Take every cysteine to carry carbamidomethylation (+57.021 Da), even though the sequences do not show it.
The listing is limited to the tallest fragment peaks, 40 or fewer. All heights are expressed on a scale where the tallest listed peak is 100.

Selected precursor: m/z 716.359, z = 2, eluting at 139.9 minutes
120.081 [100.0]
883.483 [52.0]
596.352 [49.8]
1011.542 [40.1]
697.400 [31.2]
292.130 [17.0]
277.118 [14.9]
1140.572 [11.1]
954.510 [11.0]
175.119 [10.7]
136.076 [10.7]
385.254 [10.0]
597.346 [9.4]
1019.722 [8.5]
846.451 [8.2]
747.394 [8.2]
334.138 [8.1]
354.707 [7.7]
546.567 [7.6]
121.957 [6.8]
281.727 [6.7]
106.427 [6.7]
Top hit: SGFEGAWTPNPLR, near certain
Matched intensity: 82%; Cleavages seen: 8 of 12; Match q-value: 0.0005; Measured neutral mass: 1430.703 Da; Order taken from the database: S1-F3, P9-N10, P11-L12
Fragment assignments: 120.08 [imm. F]; 175.12 [y1]; 277.12 [FE internal]; 292.13 [b3]; 334.14 [GFE internal]; 385.25 [y3]; 596.35 [y5]; 697.40 [y6]; 883.48 [y7]; 954.51 [y8]; 1011.54 [y9]; 1140.57 [y10]

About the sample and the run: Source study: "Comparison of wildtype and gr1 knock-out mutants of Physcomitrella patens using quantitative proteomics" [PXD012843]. This sample is of Physcomitrium patens origin. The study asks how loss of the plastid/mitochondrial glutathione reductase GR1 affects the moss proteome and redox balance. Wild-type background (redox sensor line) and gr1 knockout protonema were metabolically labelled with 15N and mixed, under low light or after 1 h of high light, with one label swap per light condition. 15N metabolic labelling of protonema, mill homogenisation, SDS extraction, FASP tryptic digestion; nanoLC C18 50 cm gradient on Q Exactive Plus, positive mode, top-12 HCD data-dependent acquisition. Sample details: material: protonema; treatment: low light; mixed genotypes: wild type background (plastid roGFP2 sensor line) and gr1 knockout. The proteins underwent trypsin digestion. Acquired with HCD fragmentation.